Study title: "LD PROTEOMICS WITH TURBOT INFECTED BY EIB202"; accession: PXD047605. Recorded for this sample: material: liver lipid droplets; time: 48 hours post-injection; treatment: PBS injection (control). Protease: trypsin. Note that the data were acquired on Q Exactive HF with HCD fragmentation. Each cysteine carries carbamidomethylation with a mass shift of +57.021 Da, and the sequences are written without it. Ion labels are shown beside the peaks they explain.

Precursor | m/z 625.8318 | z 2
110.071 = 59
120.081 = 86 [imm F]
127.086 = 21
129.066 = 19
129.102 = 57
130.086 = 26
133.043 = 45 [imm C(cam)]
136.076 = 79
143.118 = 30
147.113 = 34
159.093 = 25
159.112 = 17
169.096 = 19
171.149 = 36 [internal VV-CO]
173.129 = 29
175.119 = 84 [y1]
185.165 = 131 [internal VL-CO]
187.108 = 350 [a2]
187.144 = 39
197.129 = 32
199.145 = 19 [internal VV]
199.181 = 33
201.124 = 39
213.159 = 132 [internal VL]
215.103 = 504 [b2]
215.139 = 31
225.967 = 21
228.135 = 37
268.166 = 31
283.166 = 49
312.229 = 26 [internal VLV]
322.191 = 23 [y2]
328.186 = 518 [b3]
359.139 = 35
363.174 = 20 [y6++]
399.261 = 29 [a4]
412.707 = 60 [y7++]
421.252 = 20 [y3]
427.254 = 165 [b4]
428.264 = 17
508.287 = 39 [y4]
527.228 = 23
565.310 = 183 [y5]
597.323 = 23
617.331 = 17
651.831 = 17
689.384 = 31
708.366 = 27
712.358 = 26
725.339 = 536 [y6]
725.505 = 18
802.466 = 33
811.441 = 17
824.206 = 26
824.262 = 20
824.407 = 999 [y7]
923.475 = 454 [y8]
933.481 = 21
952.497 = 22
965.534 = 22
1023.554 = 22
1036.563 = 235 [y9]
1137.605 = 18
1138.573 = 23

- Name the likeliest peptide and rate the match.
  DVLVVCGSVFR
Estimated probability: 99%

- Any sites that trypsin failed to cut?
  Missed sites: 0.

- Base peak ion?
  The m/z 824.407 peak is y7, meaning the last 7 residues (VCGSVFR), charge 1+.

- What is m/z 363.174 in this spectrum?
  The identity of the m/z 363.174 peak is y6++: the last 6 residues (CGSVFR), charge 2+.